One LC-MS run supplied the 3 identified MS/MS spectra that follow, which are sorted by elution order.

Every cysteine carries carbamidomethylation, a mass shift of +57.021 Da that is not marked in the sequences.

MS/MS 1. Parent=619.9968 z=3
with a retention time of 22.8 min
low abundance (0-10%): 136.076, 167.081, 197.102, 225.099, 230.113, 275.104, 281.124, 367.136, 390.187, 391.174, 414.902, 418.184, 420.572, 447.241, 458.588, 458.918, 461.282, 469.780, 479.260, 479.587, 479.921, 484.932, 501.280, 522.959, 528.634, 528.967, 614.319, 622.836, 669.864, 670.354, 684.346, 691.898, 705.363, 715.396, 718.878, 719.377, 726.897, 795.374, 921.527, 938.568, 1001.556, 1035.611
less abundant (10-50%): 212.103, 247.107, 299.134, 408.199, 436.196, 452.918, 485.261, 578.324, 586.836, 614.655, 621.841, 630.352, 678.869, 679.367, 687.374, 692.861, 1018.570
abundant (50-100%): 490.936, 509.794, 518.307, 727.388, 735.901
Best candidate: (pyro)-QYLPNSHPPTVVRRPN
Certainty: 0.99
Fragment ions: y(2) at 230.113, y(8)++ at 469.780, y(9) at 1035.611, y(9)++ at 518.307, y(10)++ at 586.836, y(11)++ at 630.352, y(12)++ at 687.374, y(13)++ at 735.901, y(13)+++ at 490.936, y(14)+++ at 528.634, b(2) at 275.104, y(2)-H2O at 212.103, y(8)-NH3 at 921.527, y(9)-NH3++ at 509.794, y(10)-NH3++ at 578.324, y(11)-NH3++ at 621.841, y(13)-H2O++ at 726.897, y(13)-NH3++ at 727.388, a(2) at 247.107, p-NH3+++ at 614.319, int. SH-CO at 197.102, int. SH at 225.099, int. PNS-H2O at 281.124, int. PNS at 299.134, int. PNSH at 436.196, immonium Y at 136.076, p-NH3+++ isotope at 614.655

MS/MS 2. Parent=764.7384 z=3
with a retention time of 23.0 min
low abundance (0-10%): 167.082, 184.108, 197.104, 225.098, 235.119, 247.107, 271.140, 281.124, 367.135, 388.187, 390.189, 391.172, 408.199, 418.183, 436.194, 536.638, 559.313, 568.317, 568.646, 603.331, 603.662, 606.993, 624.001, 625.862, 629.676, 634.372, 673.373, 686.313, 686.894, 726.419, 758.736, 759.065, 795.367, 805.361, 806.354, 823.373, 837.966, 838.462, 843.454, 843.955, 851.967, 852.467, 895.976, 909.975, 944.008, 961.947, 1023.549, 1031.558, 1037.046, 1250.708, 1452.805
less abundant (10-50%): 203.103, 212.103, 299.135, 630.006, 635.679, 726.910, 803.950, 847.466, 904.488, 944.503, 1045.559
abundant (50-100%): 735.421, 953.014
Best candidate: (pyro)-QYLPNSHPPTVVRRPNLHPS
Certainty: 0.90
Fragment ions: y(2) at 203.103, y(12)++ at 686.894, y(13)++ at 735.421, y(14)++ at 803.950, y(15)++ at 847.466, y(16)++ at 904.488, y(17)++ at 953.014, y(17)+++ at 635.679, y(18)+++ at 673.373, b(3) at 388.187, b(6) at 686.313, b(7) at 823.373, b(18)++ at 1045.559, y(13)-NH3 at 1452.805, y(13)-H2O++ at 726.419, y(13)-NH3++ at 726.910, y(15)-H2O++ at 838.462, y(16)-NH3++ at 895.976, y(17)-H2O++ at 944.008, y(17)-NH3++ at 944.503, b(7)-H2O at 805.361, b(7)-NH3 at 806.354, b(18)-NH3++ at 1037.046, a(2) at 247.107, p-H2O+++ at 758.736, p-NH3+++ at 759.065, int. PN-CO at 184.108, int. SH-CO at 197.104, int. PN at 212.103, int. SH at 225.098, int. HP at 235.119, int. PNS-H2O at 281.124, int. PNS at 299.135, int. PNSH at 436.194

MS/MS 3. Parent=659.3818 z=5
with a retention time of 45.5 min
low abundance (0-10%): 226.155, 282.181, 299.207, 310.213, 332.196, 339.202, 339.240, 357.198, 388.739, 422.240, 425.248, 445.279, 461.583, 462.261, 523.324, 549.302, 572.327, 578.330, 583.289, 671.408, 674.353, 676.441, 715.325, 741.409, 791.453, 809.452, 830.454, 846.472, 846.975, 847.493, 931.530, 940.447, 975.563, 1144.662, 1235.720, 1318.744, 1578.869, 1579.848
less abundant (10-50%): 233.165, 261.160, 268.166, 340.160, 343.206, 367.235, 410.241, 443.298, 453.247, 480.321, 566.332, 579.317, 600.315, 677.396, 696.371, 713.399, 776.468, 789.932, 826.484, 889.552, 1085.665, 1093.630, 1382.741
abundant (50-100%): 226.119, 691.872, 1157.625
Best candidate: FLPQNILPLAQPAVVLPVPQPEIM(ox)EVPKAK
Certainty: 0.90
Fragment ions: y(4) at 443.298, y(6) at 671.408, y(8) at 931.530, y(10) at 1157.625, y(10)++ at 579.317, y(12) at 1382.741, y(12)++ at 691.872, y(12)+++ at 461.583, y(13)++ at 741.409, y(14) at 1578.869, y(14)++ at 789.932, y(15)++ at 846.472, b(2) at 261.160, b(5) at 600.315, b(6) at 713.399, b(7) at 826.484, b(11) at 1235.720, y(10)-CH4SO at 1093.630, y(12)-CH4SO at 1318.744, b(5)-NH3 at 583.289, b(6)-NH3 at 696.371, b(7)-NH3 at 809.452, a(2) at 233.165, int. PQ at 226.119, int. PK at 226.155, int. PAV at 268.166, int. PLA at 282.181, int. VLP at 310.213, int. LPQ at 339.202, int. PQN at 340.160, int. PAVV at 367.235, int. PLAQ at 410.241, int. PVPQ at 422.240, int. LPQN at 453.247, int. PAVVL at 480.321, int. PQNIL at 566.332, int. PLAQPA at 578.330, y(15)++ isotope at 846.975

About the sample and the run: Sample source (organism): Homo sapiens. The study asks whether peptides from dietary cow's milk proteins pass into human breast milk. Breast milk from mothers drinking a cup of bovine milk daily was compared, in blinded assays, with milk from mothers on a strict dairy-free diet, using LC-MS/MS peptide identification alongside Western blot and ELISA. Breast milk peptide extracts analysed by HPLC-high resolution MS/MS on a Q Exactive instrument; peptides matched to bovine milk proteins. Recorded for this sample: material: breast milk. The fragmentation method was HCD.